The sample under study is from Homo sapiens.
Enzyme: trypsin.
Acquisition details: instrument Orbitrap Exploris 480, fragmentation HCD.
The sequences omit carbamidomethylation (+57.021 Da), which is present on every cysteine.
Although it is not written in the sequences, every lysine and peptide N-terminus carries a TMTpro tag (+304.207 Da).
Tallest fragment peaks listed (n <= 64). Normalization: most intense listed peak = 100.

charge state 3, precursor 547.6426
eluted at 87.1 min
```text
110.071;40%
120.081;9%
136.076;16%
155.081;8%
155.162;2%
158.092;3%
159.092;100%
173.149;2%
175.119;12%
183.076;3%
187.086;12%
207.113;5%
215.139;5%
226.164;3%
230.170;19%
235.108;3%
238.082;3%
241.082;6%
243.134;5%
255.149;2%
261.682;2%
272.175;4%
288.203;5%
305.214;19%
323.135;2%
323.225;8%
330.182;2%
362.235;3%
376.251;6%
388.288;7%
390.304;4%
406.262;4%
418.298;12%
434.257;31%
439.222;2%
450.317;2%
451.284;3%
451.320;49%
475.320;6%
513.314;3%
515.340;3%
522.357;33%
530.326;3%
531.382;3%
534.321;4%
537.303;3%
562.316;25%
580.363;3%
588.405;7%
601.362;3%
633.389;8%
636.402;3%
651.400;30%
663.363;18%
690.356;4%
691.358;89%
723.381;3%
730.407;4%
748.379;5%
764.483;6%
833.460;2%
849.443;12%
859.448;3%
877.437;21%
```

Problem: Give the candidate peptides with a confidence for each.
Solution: EQEWIEAK [0.99]

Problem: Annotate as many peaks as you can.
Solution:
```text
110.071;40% ?
120.081;9% ?
136.076;16% ?
155.081;8% ?
155.162;2% ?
158.092;3% ?
159.092;100% W immonium
173.149;2% ?
175.119;12% ?
183.076;3% ?
187.086;12% ?
207.113;5% ?
215.139;5% int IE-CO
226.164;3% y1++
230.170;19% ?
235.108;3% ?
238.082;3% ?
241.082;6% ?
243.134;5% int IE
255.149;2% ?
261.682;2% y2++
272.175;4% ?
288.203;5% ?
305.214;19% cleaved tag
323.135;2% ?
323.225;8% ?
330.182;2% ?
362.235;3% ?
376.251;6% ?
388.288;7% ?
390.304;4% ?
406.262;4% a1
418.298;12% ?
434.257;31% b1
439.222;2% ?
450.317;2% ?
451.284;3% ?
451.320;49% y1
475.320;6% ?
513.314;3% ?
515.340;3% ?
522.357;33% y2
530.326;3% ?
531.382;3% ?
534.321;4% a2
537.303;3% ?
562.316;25% b2
580.363;3% ?
588.405;7% ?
601.362;3% ?
633.389;8% y3-H2O
636.402;3% ?
651.400;30% y3
663.363;18% a3
690.356;4% ?
691.358;89% b3
723.381;3% ?
730.407;4% ?
748.379;5% ?
764.483;6% y4
833.460;2% ?
849.443;12% a4
859.448;3% ?
877.437;21% b4
```

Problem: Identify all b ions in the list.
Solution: b1, b2, b3 and b4.

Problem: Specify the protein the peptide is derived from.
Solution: Prolyl 3-hydroxylase 3 (P3H3, Q8IVL6), residues 681 to 688.

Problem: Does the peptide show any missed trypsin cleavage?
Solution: Zero.